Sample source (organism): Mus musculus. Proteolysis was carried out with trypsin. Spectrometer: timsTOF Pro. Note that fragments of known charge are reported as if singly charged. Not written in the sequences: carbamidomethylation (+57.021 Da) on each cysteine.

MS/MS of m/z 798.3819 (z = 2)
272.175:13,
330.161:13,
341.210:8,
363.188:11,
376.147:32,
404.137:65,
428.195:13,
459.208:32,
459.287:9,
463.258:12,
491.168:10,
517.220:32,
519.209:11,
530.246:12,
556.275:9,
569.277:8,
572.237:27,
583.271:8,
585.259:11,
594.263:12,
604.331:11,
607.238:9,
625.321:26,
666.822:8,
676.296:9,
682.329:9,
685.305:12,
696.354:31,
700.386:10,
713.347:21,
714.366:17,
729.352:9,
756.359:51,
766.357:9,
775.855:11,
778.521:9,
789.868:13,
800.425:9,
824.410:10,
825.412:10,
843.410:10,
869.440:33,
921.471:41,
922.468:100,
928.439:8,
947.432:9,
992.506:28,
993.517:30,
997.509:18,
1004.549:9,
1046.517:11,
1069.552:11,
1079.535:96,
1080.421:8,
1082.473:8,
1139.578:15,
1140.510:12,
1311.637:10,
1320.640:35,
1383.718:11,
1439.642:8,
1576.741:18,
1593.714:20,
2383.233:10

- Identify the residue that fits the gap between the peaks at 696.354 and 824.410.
  Peak-to-peak difference 128.056; matches glutamine (Q), residue mass 128.059.

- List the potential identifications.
  CGWLSAPQAYVSEK
Match probability: 99%
Runners-up: n/a

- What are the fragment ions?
  363.188 (y3), 376.147 (a3), 404.137 (b3), 517.220 (b4), 625.321 (y5), 696.354 (y6), 789.868 (prec-NH3^2+), 824.410 (y7), 825.412 (y7 isotope), 921.471 (y8), 992.506 (y9), 993.517 (y9 isotope), 1079.535 (y10)